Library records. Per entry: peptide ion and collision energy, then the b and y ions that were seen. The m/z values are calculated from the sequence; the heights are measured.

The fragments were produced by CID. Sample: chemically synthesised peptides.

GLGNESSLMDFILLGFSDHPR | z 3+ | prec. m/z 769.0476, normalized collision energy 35
[228.1343,4] (b3)
[272.1717,20] (y2)
[306.1484,5] (y5++)
[342.1772,25] (b4)
[408.1934,29] (y7++)
[409.2306,31] (y3)
[471.2198,49] (b5)
[521.2775,21] (y9++)
[524.2576,24] (y4)
[558.2518,18] (b6)
[611.2896,39] (y5)
[645.2839,5] (b7)
[651.3537,27] (y11++)
[708.8671,45] (y12++)
[758.3580,72] (y6)
[758.3679,72] (b8)
[774.3874,68] (y13++)
[815.3795,90] (y7)
[830.9294,210] (y14++)
[874.4454,397] (y15++)
[889.4084,12] (b9)
[917.9614,999] (y16++)
[928.4636,31] (y8)
[982.4827,418] (y17++)
[1004.4354,15] (b10)
[1017.4855,20] (b19++)
[1039.5043,187] (y18++)
[1041.5476,38] (y9)
[1066.0118,22] (b20++)
[1068.0149,933] (y19++)
[1124.5570,8] (y20++)
[1151.5038,9] (b11)
[1154.6317,6] (y10)
[1264.5878,14] (b12)
[1301.7001,5] (y11)
[1377.6719,8] (b13)
[1416.7271,2] (y12)
[1547.7675,1] (y13)
[1547.7775,1] (b15)
[1896.9048,1] (b18)

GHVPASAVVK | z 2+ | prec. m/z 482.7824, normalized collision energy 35
[147.1128,3] (y1)
[195.0876,340] (b2)
[231.6266,1] (b5++)
[246.1812,8] (y2)
[252.1630,1] (y5++)
[294.1561,484] (b3)
[310.6612,1] (b7++)
[336.2080,1] (y7++)
[345.2496,7] (y3)
[360.1954,4] (b8++)
[385.7422,5] (y8++)
[391.2088,5] (b4)
[409.7296,2] (b9++)
[416.2867,4] (y4)
[454.2716,8] (y9++)
[462.2459,4] (b5)
[503.3188,8] (y5)
[549.2780,2] (b6)
[574.3559,9] (y6)
[620.3151,8] (b7)
[671.4086,999] (y7)
[719.3835,21] (b8)
[770.4771,234] (y8)
[818.4519,26] (b9)

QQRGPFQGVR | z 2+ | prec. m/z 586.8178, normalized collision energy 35
[175.1190,189] (y1)
[257.1244,39] (b2)
[274.1874,32] (y2)
[284.1535,21] (b5++)
[331.2088,215] (y3)
[352.1979,37] (y6++)
[357.6877,27] (b6++)
[380.7086,47] (y7++)
[413.2256,203] (b3)
[450.2278,203] (b8++)
[458.7592,221] (y8++)
[459.2674,235] (y4)
[470.2470,109] (b4)
[499.7620,134] (b9++)
[522.7885,373] (y9++)
[567.2997,97] (b5)
[606.3358,43] (y5)
[703.3886,273] (y6)
[714.3682,125] (b6)
[760.4100,999] (y7)
[842.4268,123] (b7)
[899.4482,245] (b8)
[916.5112,44] (y8)
[998.5167,509] (b9)
[1044.5697,72] (y9)

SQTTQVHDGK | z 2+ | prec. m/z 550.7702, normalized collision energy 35
[204.1343,178] (y2)
[216.0979,351] (b2)
[278.1479,12] (y5++)
[317.1456,118] (b3)
[319.1612,228] (y3)
[342.1772,15] (y6++)
[418.1932,41] (b4)
[443.2249,274] (y8++)
[449.2067,37] (b8++)
[456.2201,484] (y4)
[477.7174,171] (b9++)
[507.2542,160] (y9++)
[546.2518,4] (b5)
[555.2885,82] (y5)
[645.3203,128] (b6)
[683.3471,151] (y6)
[782.3792,228] (b7)
[784.3948,416] (y7)
[885.4424,999] (y8)
[897.4061,374] (b8)
[954.4276,110] (b9)

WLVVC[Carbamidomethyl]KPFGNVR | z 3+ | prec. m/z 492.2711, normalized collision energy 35
[175.1190,3] (y1)
[194.6188,1] (y3++)
[223.1295,1] (y4++)
[274.1874,4] (y2)
[296.6637,1] (y5++)
[300.1707,255] (b2)
[345.1901,66] (y6++)
[388.2303,6] (y3)
[393.7202,3] (b6++)
[399.2391,92] (b3)
[409.2376,15] (y7++)
[445.2518,21] (y4)
[489.2529,4] (y8++)
[498.3075,7] (b4)
[515.7808,4] (b8++)
[538.7871,578] (y9++)
[544.2915,1] (b9++)
[588.3214,999] (y10++)
[592.3202,16] (y5)
[644.8633,246] (y11++)
[658.3381,8] (b5)
[689.3729,136] (y6)
[786.4331,5] (b6)
[817.4679,5] (y7)
[883.4858,1] (b7)
[977.4985,2] (y8)
[1076.5670,1] (y9)
[1087.5757,1] (b9)

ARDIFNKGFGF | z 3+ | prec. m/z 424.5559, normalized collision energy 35
[166.0863,197] (y1)
[172.0899,2] (b3++)
[223.1077,127] (y2)
[228.1455,12] (b2)
[228.6319,12] (b4++)
[278.1499,14] (y5++)
[302.1661,204] (b5++)
[335.1714,82] (y6++)
[343.1725,38] (b3)
[359.1876,84] (b6++)
[370.1761,17] (y3)
[408.7056,107] (y7++)
[427.1976,1] (y4)
[451.7458,20] (b8++)
[456.2565,300] (b4)
[465.2476,8] (y8++)
[525.2800,234] (b9++)
[553.7907,999] (b10++)
[555.2925,167] (y5)
[600.8116,3] (y10++)
[603.3250,109] (b5)
[669.3355,416] (y6)
[717.3679,41] (b6)
[816.4039,25] (y7)
[845.4628,1] (b7)
[902.4843,1] (b8)

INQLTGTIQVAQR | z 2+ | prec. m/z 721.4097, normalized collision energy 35
[228.1343,36] (b2)
[303.1775,173] (y2)
[356.1928,271] (b3)
[374.2146,478] (y3)
[408.2403,5] (y7++)
[469.2769,219] (b4)
[473.2831,333] (y4)
[487.2749,7] (y9++)
[543.8170,27] (y10++)
[570.3246,195] (b5)
[601.3416,583] (y5)
[607.8462,271] (y11++)
[627.3461,60] (b6)
[664.8677,156] (y12++)
[714.4257,296] (y6)
[728.3937,17] (b7)
[815.4734,198] (y7)
[841.4778,195] (b8)
[872.4948,910] (y8)
[969.5364,114] (b9)
[973.5425,999] (y9)
[1068.6047,341] (b10)
[1086.6266,319] (y10)
[1139.6418,181] (b11)
[1214.6852,45] (y11)
[1267.7004,107] (b12)
[1328.7281,3] (y12)

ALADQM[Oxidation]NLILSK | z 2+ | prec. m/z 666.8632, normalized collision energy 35
[234.1448,212] (y2)
[256.1656,43] (b3)
[347.2289,487] (y3)
[371.1925,51] (b4)
[417.7413,1] (y7++)
[460.3130,245] (y4)
[481.7706,101] (y8++)
[499.2511,36] (b5)
[539.2841,167] (y9++)
[573.3970,54] (y5)
[574.8026,999] (y10++)
[631.3447,71] (y11++)
[646.2865,46] (b6)
[687.4399,117] (y6)
[760.3294,31] (b7)
[834.4753,148] (y7)
[873.4135,148] (b8)
[962.5339,165] (y8)
[986.4976,425] (b9)
[1077.5609,250] (y9)
[1099.5817,339] (b10)
[1148.5980,228] (y10)
[1186.6136,114] (b11)